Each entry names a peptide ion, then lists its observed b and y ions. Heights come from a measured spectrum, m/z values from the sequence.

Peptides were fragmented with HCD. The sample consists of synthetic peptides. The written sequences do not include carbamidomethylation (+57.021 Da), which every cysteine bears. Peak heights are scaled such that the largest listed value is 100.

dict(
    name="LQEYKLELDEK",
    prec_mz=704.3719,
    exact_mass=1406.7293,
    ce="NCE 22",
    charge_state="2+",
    Mz=[242.150,276.155,1132.589,1166.594],
    ab=[50,100,100,50],
    assignment=["b2","y2","b9","y9"]
)

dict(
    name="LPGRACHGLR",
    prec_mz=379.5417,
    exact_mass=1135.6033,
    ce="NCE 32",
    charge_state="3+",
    Mz=[175.119,241.645,288.203,345.224,425.211,435.230,463.741,512.267,642.314,713.351,849.415],
    ab=[20,3,2,14,3,1,38,100,3,7,3],
    assignment=["y1","y4²⁺","y2","y3","b8²⁺","y7²⁺","y8²⁺","y9²⁺","y5","y6","b8"]
)

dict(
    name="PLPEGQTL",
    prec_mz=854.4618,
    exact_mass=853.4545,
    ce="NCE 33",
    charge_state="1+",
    Mz=[211.144,233.150,308.197,361.208,418.230,437.239,494.261,547.272,622.320,644.325,723.367,757.409],
    ab=[11,7,2,2,2,6,3,2,6,100,3,9],
    assignment=["b2","y2","b3","y3","y4","b4","b5","y5","b6","y6","b7","y7"]
)

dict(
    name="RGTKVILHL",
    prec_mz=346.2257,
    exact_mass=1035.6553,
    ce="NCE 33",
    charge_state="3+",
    Mz=[132.102,214.130,222.140,269.161,271.674,315.178,328.216,382.245,443.272,453.288,495.329,542.341,594.397,655.425,768.509],
    ab=[9,12,3,100,17,28,6,25,67,4,15,10,5,8,4],
    assignment=["y1","b2","b4²⁺","y2","b5²⁺","b3","b6²⁺","y3","b4","b8²⁺","y4","b5","y5","b6","b7"]
)

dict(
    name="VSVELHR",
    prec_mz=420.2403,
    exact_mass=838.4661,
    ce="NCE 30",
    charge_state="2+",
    Mz=[175.119,187.108,277.656,312.178,327.190,370.706,415.219,425.262,554.305,653.373,665.362,740.405],
    ab=[30,35,4,16,21,26,2,40,84,68,1,100],
    assignment=["y1","b2","y4²⁺","y2","y5²⁺","y6²⁺","b4","y3","y4","y5","b6","y6"]
)

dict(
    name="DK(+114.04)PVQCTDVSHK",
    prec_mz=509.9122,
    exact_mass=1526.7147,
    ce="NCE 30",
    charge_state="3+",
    Mz=[147.113,235.640,284.172,341.680,343.677,358.172,371.204,423.692,455.225,470.272,487.722,537.256,554.293,585.299,585.782,682.352,686.347,706.851,842.383,846.377,974.436,1073.504],
    ab=[7,2,9,6,5,31,16,7,3,17,8,8,23,28,100,14,36,3,4,50,20,3],
    assignment=["y1","y4²⁺","y2","b5²⁺","y6²⁺","b2","y3","y7²⁺","b3","y4","y8²⁺","y9²⁺","b4","y5","y10²⁺","b5","y6","y11²⁺","b6","y7","y8","y9"]
)

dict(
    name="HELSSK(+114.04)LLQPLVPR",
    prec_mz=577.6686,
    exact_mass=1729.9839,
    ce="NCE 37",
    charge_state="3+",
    Mz=[175.119,267.109,272.172,291.192,371.240,380.193,455.243,467.225,484.324,554.257,581.377,709.436,796.395,822.520,909.479,935.604,1022.563],
    ab=[6,20,19,7,7,7,2,8,10,5,100,24,8,17,7,7,3],
    assignment=["y1","b2","y2","y5²⁺","y3","b3","b7²⁺","b4","y4","b5","y5","y6","b6","y7","b7","y8","b8"]
)

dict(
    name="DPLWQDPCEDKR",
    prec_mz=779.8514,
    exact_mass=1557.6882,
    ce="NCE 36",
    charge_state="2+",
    Mz=[175.119,213.087,303.214,326.171,402.687,418.241,512.250,617.269,640.309,722.338,804.367,919.394,1047.452,1233.532,1346.616],
    ab=[14,22,40,30,3,4,7,1,4,3,100,14,18,16,3],
    assignment=["y1","b2","y2","b3","y6²⁺","y3","b4","y9²⁺","b5","y11²⁺","y6","y7","y8","y9","y10"]
)